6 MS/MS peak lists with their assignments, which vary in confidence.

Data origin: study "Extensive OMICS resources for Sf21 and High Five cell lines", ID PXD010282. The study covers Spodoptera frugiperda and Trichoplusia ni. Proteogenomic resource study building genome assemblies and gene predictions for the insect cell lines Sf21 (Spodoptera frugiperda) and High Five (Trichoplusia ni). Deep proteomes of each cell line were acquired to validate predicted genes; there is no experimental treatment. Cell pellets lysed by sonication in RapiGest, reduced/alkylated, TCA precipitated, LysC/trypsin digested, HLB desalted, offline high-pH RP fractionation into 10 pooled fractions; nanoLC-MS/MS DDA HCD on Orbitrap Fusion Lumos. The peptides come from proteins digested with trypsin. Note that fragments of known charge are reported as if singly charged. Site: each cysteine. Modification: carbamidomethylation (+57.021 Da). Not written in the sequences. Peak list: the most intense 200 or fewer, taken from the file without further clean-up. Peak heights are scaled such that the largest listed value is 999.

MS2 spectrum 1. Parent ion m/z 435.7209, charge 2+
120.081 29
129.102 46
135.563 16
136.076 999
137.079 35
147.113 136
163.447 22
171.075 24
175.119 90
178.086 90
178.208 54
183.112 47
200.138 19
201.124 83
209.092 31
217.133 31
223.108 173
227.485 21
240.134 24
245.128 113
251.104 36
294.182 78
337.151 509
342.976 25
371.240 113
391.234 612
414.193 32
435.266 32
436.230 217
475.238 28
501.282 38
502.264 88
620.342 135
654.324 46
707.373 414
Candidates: {"YSTQPFK": "strong, 85%"}
Residues whose order the peaks leave open: T3-Q4
Assignments: 120.081 = imm F | 129.102 = y1-H2O+ | 136.076 = imm Y | 137.079 = imm Y iso1 | 147.113 = y1+ | 217.133 = internal PF-CO | 223.108 = a2+ | 245.128 = internal PF | 251.104 = b2+ | 294.182 = y2+ | 391.234 = y3+ | 501.282 = y4-H2O+ | 502.264 = y4-NH3+ | 620.342 = y5+ | 707.373 = y6+

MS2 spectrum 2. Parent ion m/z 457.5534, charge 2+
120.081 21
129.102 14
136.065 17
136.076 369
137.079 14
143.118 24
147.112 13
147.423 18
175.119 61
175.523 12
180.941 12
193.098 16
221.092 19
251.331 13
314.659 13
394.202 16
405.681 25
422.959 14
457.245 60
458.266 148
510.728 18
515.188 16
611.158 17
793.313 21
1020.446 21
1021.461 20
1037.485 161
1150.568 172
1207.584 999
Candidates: not identified

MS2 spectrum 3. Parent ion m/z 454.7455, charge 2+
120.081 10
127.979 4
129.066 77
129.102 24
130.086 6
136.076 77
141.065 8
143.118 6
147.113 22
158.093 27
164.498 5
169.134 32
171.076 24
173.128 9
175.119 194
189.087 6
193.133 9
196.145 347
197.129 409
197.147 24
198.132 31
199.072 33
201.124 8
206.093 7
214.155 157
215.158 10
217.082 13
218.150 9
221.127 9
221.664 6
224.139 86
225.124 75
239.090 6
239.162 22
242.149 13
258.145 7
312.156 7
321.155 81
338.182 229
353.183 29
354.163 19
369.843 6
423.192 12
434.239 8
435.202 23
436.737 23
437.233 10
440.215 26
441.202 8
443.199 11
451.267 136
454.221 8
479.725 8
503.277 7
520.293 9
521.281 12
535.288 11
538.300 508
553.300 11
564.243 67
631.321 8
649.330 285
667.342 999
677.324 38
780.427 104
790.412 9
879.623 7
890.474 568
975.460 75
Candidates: {"QIESLYR": "very strong, 99%"}
Residues whose order the peaks leave open: none
Assignments: 136.076 = imm Y | 158.093 = y1-NH3+ | 173.128 = internal SL-CO | 175.119 = y1+ | 189.087 = internal ES-CO | 199.072 = internal ES-H2O | 201.124 = internal SL | 214.155 = a2+ | 215.158 = a2+ iso1 | 217.082 = internal ES | 224.139 = b2-H2O+ | 225.124 = b2-NH3+ | 242.149 = b2+ | 321.155 = y2-NH3+ | 338.182 = y2+ | 353.183 = b3-H2O+ | 354.163 = b3-NH3+ | 434.239 = y3-NH3+ | 440.215 = b4-H2O+ | 441.202 = b4-NH3+ | 451.267 = y3+ | 520.293 = y4-H2O+ | 538.300 = y4+ | 553.300 = b5-H2O+ | 649.330 = y5-H2O+ | 667.342 = y5+ | 780.427 = y6+

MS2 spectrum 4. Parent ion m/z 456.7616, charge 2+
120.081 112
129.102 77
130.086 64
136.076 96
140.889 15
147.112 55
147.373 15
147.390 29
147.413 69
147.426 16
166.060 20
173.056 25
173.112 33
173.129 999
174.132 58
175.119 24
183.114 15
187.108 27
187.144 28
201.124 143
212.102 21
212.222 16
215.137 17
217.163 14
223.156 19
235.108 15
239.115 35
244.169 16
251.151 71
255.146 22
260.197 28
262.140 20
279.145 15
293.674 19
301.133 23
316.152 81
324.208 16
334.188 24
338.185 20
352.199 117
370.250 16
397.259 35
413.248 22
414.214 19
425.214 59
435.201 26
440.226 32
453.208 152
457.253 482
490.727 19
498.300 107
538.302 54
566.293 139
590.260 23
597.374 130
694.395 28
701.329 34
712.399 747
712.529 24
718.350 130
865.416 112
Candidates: {"SLDVTHLK": "very strong, 98%"}
Residues whose order the peaks leave open: none
Assignments: 129.102 = y1-H2O+ | 130.086 = y1-NH3+ | 147.112 = y1+ | 173.129 = a2+ | 174.132 = a2+ iso1 | 183.114 = b2-H2O+ | 201.124 = b2+ | 223.156 = internal HL-CO | 239.115 = internal TH | 251.151 = internal HL | 260.197 = y2+ | 316.152 = b3+ | 334.188 = internal THL-H2O | 338.185 = internal VTH | 352.199 = internal THL | 397.259 = y3+ | 413.248 = y7++ | 453.208 = internal DVTH | 498.300 = y4+ | 597.374 = y5+ | 694.395 = y6-H2O+ | 712.399 = y6+

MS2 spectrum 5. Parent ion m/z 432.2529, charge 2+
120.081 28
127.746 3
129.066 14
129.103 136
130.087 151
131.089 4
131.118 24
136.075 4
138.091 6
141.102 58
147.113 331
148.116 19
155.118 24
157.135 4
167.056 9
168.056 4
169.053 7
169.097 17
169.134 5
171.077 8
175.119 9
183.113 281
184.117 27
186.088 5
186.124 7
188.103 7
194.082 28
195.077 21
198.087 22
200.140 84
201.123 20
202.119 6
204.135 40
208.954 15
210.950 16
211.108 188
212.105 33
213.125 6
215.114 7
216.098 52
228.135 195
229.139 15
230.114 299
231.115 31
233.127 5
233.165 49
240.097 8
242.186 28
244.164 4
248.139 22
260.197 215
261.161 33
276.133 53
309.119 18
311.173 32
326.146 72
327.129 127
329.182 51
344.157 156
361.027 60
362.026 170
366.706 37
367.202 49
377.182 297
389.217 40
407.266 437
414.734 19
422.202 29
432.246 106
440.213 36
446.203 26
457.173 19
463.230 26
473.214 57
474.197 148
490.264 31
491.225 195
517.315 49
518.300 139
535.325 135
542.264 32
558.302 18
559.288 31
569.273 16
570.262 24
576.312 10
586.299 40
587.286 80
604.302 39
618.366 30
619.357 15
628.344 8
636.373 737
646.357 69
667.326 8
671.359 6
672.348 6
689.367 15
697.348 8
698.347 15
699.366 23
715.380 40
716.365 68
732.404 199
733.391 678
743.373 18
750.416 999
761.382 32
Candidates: {"LNTQFLK": "very strong, 98%"}
Residues whose order the peaks leave open: none
Assignments: 120.081 = imm F | 129.103 = y1-H2O+ | 130.087 = y1-NH3+ | 131.089 = y1-NH3+ iso1 | 147.113 = y1+ | 148.116 = y1+ iso1 | 188.103 = internal NT-CO | 198.087 = internal NT-H2O | 200.140 = a2+ | 202.119 = internal TQ-CO | 211.108 = b2-NH3+ | 212.105 = internal TQ-H2O | 216.098 = internal NT | 228.135 = b2+ | 229.139 = b2+ iso1 | 230.114 = internal TQ | 231.115 = internal TQ iso1 | 233.165 = internal FL-CO | 242.186 = y2-H2O+ | 248.139 = internal QF-CO | 260.197 = y2+ | 261.161 = internal FL | 276.133 = internal QF | 311.173 = b3-H2O+ | 326.146 = internal NTQ-H2O | 329.182 = b3+ | 344.157 = internal NTQ | 366.706 = y6-H2O++ | 367.202 = y6-NH3++ | 377.182 = internal TQF | 389.217 = internal QFL | 407.266 = y3+ | 440.213 = b4-NH3+ | 490.264 = internal TQFL | 491.225 = internal NTQF | 517.315 = y4-H2O+ | 518.300 = y4-NH3+ | 535.325 = y4+ | 586.299 = b5-H2O+ | 587.286 = b5-NH3+ | 618.366 = y5-H2O+ | 636.373 = y5+ | 732.404 = y6-H2O+ | 733.391 = y6-NH3+ | 750.416 = y6+

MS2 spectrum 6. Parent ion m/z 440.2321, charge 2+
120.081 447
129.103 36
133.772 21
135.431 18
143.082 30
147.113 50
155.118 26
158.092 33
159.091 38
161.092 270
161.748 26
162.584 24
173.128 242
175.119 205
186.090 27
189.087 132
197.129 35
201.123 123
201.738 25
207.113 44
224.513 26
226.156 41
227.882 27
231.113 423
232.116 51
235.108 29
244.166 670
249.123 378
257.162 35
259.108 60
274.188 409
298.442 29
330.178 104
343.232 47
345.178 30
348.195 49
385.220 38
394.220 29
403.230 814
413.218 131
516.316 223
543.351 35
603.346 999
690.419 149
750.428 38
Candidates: {"EFSIEVR": "very strong, 98%"}
Residues whose order the peaks leave open: E1-F2
Assignments: 120.081 = imm F | 158.092 = y1-NH3+ | 173.128 = internal SI-CO | 175.119 = y1+ | 201.123 = internal SI | 207.113 = internal FS-CO | 235.108 = internal FS | 249.123 = a2+ | 257.162 = y2-NH3+ | 259.108 = b2-H2O+ | 274.188 = y2+ | 348.195 = internal FSI | 385.220 = y3-H2O+ | 403.230 = y3+ | 516.316 = y4+ | 603.346 = y5+